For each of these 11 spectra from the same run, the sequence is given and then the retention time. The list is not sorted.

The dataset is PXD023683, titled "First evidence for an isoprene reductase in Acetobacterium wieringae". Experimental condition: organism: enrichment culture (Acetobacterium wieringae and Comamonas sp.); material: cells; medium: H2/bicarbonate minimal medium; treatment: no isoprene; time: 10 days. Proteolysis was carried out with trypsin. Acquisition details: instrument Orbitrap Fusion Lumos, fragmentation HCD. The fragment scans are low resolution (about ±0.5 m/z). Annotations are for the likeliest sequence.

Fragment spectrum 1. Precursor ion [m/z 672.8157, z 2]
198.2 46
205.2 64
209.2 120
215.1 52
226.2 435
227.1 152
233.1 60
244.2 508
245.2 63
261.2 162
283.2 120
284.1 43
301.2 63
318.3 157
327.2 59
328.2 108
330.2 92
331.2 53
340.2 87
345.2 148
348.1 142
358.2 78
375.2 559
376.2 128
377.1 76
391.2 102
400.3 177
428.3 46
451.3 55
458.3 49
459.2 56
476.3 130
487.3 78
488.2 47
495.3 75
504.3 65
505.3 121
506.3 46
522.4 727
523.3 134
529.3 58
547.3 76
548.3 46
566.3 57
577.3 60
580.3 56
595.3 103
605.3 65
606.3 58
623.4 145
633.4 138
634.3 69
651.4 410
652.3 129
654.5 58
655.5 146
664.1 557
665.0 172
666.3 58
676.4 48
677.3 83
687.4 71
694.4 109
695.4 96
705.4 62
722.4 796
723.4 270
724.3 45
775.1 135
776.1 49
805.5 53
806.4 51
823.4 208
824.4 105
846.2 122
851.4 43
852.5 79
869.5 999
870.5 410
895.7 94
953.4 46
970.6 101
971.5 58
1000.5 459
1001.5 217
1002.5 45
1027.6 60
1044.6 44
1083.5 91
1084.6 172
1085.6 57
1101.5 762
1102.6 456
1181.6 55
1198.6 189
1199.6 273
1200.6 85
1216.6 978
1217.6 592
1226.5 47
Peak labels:
261.2,y2
318.3,y3
375.2,y4
522.4,y5
651.4,y6
722.4,y7
869.5,y8
1000.5,y9
1101.5,y10
1216.6,y11
244.2,b2
345.2,b3
476.3,b4
623.4,b5
694.4,b6
823.4,b7
970.6,b8
1027.6,b9
1084.6,b10
1198.6,b11
301.2,y3-NH3
358.2,y4-NH3
504.3,y5-H2O
505.3,y5-NH3
633.4,y6-H2O
705.4,y7-NH3
851.4,y8-H2O
852.5,y8-NH3
1083.5,y10-H2O
1199.6,y11-NH3
226.2,b2-H2O
327.2,b3-H2O
328.2,b3-NH3
458.3,b4-H2O
459.2,b4-NH3
605.3,b5-H2O
676.4,b6-H2O
677.3,b6-NH3
805.5,b7-H2O
953.4,b8-NH3
1181.6,b11-NH3
595.3,a5
664.1,precursor-H2O++
376.2,y4 iso1
506.3,y5-NH3 iso1
523.3,y5 iso1
652.3,y6 iso1
723.4,y7 iso1
824.4,b7 iso1
870.5,y8 iso1
971.5,b8 iso1
1001.5,y9 iso1
1085.6,b10 iso1
1102.6,y10 iso1
1200.6,y11-NH3 iso1
1217.6,y11 iso1
Top hit: KDTMFAEFGGNK (very strong, 99%)
tR = 30.7 min

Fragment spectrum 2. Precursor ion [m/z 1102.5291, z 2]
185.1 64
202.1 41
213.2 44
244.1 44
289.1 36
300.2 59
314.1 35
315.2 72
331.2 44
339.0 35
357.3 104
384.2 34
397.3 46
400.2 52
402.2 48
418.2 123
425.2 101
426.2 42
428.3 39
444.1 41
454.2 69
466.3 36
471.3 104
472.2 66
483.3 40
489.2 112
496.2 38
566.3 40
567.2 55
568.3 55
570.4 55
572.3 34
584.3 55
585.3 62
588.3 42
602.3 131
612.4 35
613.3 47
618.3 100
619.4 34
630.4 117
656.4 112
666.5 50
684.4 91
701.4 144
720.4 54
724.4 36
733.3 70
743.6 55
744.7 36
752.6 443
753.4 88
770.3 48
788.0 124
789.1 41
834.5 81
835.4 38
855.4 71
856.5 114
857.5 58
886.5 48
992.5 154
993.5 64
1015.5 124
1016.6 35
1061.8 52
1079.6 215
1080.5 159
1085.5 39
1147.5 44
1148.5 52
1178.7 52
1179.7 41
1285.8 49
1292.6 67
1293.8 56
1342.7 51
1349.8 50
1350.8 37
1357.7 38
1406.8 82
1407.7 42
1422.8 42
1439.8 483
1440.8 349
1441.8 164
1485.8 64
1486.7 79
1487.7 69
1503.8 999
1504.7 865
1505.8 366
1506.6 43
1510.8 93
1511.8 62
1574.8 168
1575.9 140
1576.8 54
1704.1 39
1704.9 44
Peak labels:
357.3,y3
471.3,y4
618.3,y5
733.3,y6
834.5,y7
992.5,y9
1079.6,y10
1178.7,y11
1292.6,y12
1349.8,y13
1406.8,y14
1503.8,y15
752.6,y15++
1574.8,y16
788.0,y16++
213.2,b2
300.2,b3
630.4,b6
701.4,b7
855.4,b9
1485.8,y15-H2O
1486.7,y15-NH3
483.3,b5-H2O
612.4,b6-H2O
613.3,b6-NH3
684.4,b7-NH3
185.1,a2
602.3,a6
1342.7,a15
619.4,y5 iso1
835.4,y7 iso1
993.5,y9 iso1
1080.5,y10 iso1
1179.7,y11 iso1
1293.8,y12 iso1
1350.8,y13 iso1
1407.7,y14 iso1
1487.7,y15-NH3 iso1
1504.7,y15 iso1
1575.9,y16 iso1
Top hit: LVSSNEAPGGNVSGTTDM[Oxidation]NPIK (very strong, 99%)
tR = 27.8 min

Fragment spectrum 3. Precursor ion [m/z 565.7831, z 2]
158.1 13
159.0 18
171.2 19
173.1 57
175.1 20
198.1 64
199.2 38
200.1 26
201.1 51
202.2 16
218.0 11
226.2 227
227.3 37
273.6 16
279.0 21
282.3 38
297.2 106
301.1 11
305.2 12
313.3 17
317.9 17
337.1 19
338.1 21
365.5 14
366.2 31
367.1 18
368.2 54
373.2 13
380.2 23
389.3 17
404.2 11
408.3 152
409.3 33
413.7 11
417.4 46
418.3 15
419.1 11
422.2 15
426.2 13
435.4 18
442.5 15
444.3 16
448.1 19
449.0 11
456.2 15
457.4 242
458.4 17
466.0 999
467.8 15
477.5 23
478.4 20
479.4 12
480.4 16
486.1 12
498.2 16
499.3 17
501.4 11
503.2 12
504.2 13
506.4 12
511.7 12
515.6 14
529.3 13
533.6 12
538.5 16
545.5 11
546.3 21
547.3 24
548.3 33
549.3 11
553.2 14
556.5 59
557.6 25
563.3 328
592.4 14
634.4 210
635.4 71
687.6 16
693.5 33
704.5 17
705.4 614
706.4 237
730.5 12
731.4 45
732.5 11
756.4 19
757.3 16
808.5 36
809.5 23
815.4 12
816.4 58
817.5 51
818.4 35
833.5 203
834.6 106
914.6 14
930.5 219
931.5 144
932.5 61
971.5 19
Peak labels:
338.1,y2
563.3,y4
634.4,y5
705.4,y6
833.5,y7
417.4,y7++
930.5,y8
466.0,y8++
201.1,b2
546.3,y4-NH3
816.4,y7-NH3
408.3,b4-H2O
173.1,a2
635.4,y5 iso1
706.4,y6 iso1
834.6,y7 iso1
931.5,y8 iso1
Top hit: AEPQAAPQYR (very strong, 99%)
tR = 23.7 min

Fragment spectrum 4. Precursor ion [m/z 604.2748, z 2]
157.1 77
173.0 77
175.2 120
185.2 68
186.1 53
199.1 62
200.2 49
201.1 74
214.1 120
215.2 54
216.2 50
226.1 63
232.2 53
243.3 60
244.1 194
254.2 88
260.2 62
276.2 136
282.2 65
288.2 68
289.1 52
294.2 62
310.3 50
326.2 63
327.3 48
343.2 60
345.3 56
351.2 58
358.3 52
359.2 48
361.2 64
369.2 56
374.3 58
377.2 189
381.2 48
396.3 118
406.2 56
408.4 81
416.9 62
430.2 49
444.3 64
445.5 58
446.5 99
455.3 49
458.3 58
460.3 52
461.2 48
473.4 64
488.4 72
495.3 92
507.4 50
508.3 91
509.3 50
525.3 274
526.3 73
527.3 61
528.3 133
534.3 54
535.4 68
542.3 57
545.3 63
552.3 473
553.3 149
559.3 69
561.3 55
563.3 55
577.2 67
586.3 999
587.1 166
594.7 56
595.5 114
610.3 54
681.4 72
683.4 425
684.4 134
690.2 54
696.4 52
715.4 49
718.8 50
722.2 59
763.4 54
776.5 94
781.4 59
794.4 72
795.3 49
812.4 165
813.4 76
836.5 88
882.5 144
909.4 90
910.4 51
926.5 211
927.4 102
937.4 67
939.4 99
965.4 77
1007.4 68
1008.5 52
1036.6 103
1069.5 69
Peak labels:
294.2,y2
408.4,y3
495.3,y4
552.3,y5
683.4,y6
812.4,y7
926.5,y8
282.2,b3
396.3,b4
525.3,b5
276.2,y2-H2O
534.3,y5-H2O
794.4,y7-H2O
909.4,y8-NH3
508.3,b5-NH3
254.2,a3
595.5,precursor-H2O++
526.3,b5 iso1
553.3,y5 iso1
684.4,y6 iso1
813.4,y7 iso1
910.4,y8-NH3 iso1
927.4,y8 iso1
Top hit: [Gln->pyro-Glu]-QAVNEMGSNFK (very strong, 99%)
tR = 31.1 min

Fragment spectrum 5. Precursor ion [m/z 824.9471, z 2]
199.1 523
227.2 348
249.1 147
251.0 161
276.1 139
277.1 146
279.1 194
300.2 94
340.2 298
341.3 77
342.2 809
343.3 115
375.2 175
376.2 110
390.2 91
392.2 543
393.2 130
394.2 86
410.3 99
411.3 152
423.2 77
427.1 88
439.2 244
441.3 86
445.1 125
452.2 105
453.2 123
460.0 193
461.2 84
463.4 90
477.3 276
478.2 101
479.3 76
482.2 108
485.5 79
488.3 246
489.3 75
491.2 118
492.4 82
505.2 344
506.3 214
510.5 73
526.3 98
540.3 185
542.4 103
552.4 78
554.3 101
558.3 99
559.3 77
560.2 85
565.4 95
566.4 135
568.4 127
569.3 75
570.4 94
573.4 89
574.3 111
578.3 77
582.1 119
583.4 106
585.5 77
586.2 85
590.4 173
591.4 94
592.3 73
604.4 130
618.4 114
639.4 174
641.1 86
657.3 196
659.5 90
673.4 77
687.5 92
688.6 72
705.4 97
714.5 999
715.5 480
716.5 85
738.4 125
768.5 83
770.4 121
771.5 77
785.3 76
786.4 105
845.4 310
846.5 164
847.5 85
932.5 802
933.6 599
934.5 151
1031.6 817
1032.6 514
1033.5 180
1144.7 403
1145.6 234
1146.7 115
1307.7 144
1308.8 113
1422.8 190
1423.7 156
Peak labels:
276.1,y2
375.2,y3
488.3,y4
714.5,y6
845.4,y7
423.2,y7++
932.5,y8
1031.6,y9
1144.7,y10
1307.7,y11
1422.8,y12
768.5,y13++
227.2,b2
342.2,b3
505.2,b4
618.4,b5
786.4,b7-H2O
199.1,a2
477.3,a4
590.4,a5
489.3,y4 iso1
715.5,y6 iso1
846.5,y7 iso1
933.6,y8 iso1
1145.6,y10 iso1
1308.8,y11 iso1
1423.7,y12 iso1
Top hit: LLDYLVSMPELVEK (very strong, 99%)
tR = 41.5 min

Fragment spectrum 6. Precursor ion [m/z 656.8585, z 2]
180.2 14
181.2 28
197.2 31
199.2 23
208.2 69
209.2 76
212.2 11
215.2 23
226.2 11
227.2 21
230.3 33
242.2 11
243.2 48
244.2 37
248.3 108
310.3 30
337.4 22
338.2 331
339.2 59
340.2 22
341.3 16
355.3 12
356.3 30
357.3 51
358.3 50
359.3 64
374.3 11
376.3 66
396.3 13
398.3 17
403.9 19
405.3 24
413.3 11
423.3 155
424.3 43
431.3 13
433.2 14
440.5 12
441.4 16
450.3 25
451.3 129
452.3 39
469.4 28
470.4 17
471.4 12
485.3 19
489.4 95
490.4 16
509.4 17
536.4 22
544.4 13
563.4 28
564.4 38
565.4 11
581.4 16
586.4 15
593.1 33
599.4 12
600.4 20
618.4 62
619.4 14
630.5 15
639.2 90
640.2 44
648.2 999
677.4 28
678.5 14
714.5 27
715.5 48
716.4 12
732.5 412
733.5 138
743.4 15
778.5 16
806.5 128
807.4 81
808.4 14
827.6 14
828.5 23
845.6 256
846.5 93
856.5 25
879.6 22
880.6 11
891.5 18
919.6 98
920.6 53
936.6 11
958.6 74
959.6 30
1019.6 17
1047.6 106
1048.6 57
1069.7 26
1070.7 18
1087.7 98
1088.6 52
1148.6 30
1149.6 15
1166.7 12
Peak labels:
248.3,y2
376.3,y3
489.4,y4
618.4,y5
732.5,y6
845.6,y7
423.3,y7++
958.6,y8
1087.7,y9
593.1,y10++
230.3,y2-H2O
359.3,y3-NH3
600.4,y5-H2O
714.5,y6-H2O
715.5,y6-NH3
828.5,y7-NH3
1069.7,y9-H2O
208.2,b2-H2O
209.2,b2-NH3
338.2,b3-NH3
450.3,b4-H2O
451.3,b4-NH3
563.4,b5-H2O
564.4,b5-NH3
677.4,b6-H2O
806.5,b7-H2O
919.6,b8-H2O
1047.6,b9-H2O
1148.6,b10-H2O
648.2,precursor-H2O++
452.3,b4-NH3 iso1
490.4,y4 iso1
565.4,b5-NH3 iso1
619.4,y5 iso1
716.4,y6-NH3 iso1
733.5,y6 iso1
846.5,y7 iso1
959.6,y8 iso1
1088.6,y9 iso1
Top hit: QPELINELQTK (very strong, 99%)
tR = 32.6 min

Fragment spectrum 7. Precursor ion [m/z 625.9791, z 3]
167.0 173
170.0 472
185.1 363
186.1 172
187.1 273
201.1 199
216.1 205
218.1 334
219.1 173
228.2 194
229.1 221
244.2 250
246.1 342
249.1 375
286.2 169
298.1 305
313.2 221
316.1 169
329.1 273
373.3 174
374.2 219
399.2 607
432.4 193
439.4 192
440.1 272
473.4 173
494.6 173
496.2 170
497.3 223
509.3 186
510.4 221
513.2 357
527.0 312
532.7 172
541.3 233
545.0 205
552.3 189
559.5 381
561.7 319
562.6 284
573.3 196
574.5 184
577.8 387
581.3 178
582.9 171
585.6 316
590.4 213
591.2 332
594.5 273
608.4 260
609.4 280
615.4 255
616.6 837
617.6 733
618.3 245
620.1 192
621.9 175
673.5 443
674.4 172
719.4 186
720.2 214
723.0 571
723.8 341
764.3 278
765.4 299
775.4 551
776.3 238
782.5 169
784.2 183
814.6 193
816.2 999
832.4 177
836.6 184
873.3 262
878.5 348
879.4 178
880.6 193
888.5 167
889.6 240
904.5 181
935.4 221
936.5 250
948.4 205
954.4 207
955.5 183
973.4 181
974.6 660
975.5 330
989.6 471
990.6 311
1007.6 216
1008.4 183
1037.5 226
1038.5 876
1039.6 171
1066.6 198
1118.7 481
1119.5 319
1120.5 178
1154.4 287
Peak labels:
775.4,y6
888.5,y7
989.6,y8
1118.7,y9
616.6,y10++
673.5,y11++
723.0,y12++
816.2,y14++
246.1,b2
432.4,b4
608.4,b11++
399.2,y3-H2O
229.1,b2-NH3
316.1,b3-NH3
218.1,a2
776.3,y6 iso1
990.6,y8 iso1
1119.5,y9 iso1
Top hit: NMSVVNIETINEDNRK (very strong, 99%)
tR = 31.4 min

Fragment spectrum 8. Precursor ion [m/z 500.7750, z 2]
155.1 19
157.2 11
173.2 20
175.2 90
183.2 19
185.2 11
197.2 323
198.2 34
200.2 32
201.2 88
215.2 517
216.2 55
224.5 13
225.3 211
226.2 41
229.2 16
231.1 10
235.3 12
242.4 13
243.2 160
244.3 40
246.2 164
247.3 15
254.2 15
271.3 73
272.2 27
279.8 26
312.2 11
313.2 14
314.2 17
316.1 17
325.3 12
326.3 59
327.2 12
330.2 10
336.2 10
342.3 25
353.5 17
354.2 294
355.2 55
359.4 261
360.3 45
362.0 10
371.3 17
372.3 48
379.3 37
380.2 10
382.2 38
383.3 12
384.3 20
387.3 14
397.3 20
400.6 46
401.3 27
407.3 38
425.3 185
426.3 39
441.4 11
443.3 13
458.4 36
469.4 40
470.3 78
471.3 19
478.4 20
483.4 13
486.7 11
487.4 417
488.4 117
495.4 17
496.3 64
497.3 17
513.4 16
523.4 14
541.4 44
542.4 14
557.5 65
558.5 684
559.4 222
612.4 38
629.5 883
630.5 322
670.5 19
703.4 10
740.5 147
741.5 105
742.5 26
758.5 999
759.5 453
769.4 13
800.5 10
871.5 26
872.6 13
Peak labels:
175.2,y1
246.2,y2
359.4,y3
487.4,y4
558.5,y5
279.8,y5++
629.5,y6
758.5,y7
871.5,y8
243.2,b2
372.3,b3
342.3,y3-NH3
469.4,y4-H2O
470.3,y4-NH3
541.4,y5-NH3
612.4,y6-NH3
740.5,y7-H2O
225.3,b2-H2O
354.2,b3-H2O
425.3,b4-H2O
496.3,b5-H2O
215.2,a2
360.3,y3 iso1
426.3,b4-H2O iso1
471.3,y4-NH3 iso1
488.4,y4 iso1
497.3,b5-H2O iso1
542.4,y5-NH3 iso1
559.4,y5 iso1
630.5,y6 iso1
759.5,y7 iso1
872.6,y8 iso1
Top hit: ELEAAQLAR (very strong, 99%)
tR = 28.3 min

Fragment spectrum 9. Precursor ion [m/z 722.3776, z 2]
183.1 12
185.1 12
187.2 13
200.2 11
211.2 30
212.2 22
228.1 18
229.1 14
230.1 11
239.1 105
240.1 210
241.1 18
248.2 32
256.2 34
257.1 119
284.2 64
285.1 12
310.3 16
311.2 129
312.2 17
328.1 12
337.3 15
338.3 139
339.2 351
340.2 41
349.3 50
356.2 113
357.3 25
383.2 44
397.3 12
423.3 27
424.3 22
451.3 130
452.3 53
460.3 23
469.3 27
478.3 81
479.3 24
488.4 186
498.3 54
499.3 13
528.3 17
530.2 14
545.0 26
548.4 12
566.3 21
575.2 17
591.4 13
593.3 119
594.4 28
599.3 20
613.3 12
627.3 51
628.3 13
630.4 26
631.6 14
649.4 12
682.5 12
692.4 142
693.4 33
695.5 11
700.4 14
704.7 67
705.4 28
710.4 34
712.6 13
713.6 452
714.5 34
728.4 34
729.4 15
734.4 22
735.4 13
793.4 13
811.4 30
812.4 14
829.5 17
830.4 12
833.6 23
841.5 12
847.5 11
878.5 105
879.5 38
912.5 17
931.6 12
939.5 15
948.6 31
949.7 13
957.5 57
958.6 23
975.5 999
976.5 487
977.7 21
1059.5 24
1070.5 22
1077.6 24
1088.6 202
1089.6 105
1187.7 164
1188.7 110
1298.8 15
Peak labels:
248.2,y2
349.3,y3
478.3,y4
593.3,y5
692.4,y6
878.5,y7
975.5,y8
488.4,y8++
1088.6,y9
545.0,y9++
1187.7,y10
257.1,b2
356.2,b3
469.3,b4
566.3,b5
460.3,y4-H2O
957.5,y8-H2O
1070.5,y9-H2O
239.1,b2-H2O
240.1,b2-NH3
338.3,b3-H2O
339.2,b3-NH3
451.3,b4-H2O
734.4,b6-H2O
833.6,b7-H2O
948.6,b8-H2O
1077.6,b9-H2O
713.6,precursor-H2O++
357.3,b3 iso1
479.3,y4 iso1
693.4,y6 iso1
879.5,y7 iso1
949.7,b8-H2O iso1
976.5,y8 iso1
1089.6,y9 iso1
1188.7,y10 iso1
Top hit: QQVLPWVDETTK (very strong, 99%)
tR = 35.2 min

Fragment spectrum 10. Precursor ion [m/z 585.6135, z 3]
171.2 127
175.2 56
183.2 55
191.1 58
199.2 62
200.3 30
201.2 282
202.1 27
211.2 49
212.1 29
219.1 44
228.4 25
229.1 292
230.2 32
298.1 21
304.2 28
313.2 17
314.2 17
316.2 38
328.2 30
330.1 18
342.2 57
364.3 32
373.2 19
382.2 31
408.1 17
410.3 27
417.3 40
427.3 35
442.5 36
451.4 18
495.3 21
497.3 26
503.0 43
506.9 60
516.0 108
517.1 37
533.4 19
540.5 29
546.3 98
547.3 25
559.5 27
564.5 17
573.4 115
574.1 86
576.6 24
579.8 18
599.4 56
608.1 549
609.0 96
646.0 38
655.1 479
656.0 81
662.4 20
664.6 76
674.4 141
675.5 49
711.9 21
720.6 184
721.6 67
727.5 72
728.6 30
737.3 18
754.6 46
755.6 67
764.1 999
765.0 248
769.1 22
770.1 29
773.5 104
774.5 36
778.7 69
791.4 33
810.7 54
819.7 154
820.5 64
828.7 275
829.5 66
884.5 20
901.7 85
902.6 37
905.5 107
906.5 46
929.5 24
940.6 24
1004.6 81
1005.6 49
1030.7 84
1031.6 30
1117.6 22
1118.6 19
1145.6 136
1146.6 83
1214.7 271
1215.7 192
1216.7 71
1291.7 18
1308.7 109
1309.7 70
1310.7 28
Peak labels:
175.2,y1
304.2,y2
417.3,y3
546.3,y4
674.4,y5
773.5,y6
901.7,y7
1030.7,y8
516.0,y8++
1145.6,y9
573.4,y9++
1308.7,y10
655.1,y10++
720.6,y11++
764.1,y12++
828.7,y13++
229.1,b2
316.2,b3
819.7,y13-H2O++
211.2,b2-H2O
201.2,a2
547.3,y4 iso1
675.5,y5 iso1
774.5,y6 iso1
902.6,y7 iso1
1031.6,y8 iso1
1146.6,y9 iso1
1309.7,y10 iso1
Top hit: VESMYDEQVKELER (very strong, 99%)
tR = 30.1 min

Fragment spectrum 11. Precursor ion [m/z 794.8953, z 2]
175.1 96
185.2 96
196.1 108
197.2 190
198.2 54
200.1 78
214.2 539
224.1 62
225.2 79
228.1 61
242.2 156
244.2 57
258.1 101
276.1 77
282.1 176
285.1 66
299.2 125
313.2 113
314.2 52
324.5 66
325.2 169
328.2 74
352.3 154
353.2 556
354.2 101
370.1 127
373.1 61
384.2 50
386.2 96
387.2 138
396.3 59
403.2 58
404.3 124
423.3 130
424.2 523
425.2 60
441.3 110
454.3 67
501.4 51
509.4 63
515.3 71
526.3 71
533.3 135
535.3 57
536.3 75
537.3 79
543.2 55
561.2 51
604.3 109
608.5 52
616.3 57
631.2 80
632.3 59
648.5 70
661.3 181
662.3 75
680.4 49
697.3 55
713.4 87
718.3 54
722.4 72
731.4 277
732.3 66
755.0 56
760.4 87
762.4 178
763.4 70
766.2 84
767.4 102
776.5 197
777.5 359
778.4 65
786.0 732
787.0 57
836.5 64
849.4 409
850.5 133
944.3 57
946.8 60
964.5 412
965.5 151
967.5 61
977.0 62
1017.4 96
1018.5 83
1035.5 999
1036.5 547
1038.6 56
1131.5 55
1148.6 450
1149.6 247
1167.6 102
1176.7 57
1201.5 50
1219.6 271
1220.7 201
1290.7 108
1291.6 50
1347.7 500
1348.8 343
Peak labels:
276.1,y2
404.3,y3
533.3,y4
604.3,y5
661.3,y6
762.4,y7
849.4,y8
964.5,y9
1035.5,y10
1148.6,y11
1219.6,y12
1290.7,y13
1347.7,y14
242.2,b2
299.2,b3
370.1,b4
441.3,b5
258.1,y2-H2O
386.2,y3-H2O
387.2,y3-NH3
515.3,y4-H2O
1017.4,y10-H2O
1131.5,y11-NH3
1201.5,y12-H2O
224.1,b2-H2O
225.2,b2-NH3
282.1,b3-NH3
352.3,b4-H2O
353.2,b4-NH3
423.3,b5-H2O
424.2,b5-NH3
536.3,b6-H2O
537.3,b6-NH3
608.5,b7-NH3
722.4,b8-H2O
967.5,b11-H2O
1038.6,b12-H2O
1167.6,b13-H2O
214.2,a2
526.3,a6
786.0,precursor-H2O++
354.2,b4-NH3 iso1
662.3,y6 iso1
763.4,y7 iso1
850.5,y8 iso1
965.5,y9 iso1
1036.5,y10 iso1
1149.6,y11 iso1
1220.7,y12 iso1
1291.6,y13 iso1
1348.8,y14 iso1
Top hit: QIGAAIADSTGAEQEK (very strong, 99%)
tR = 27.7 min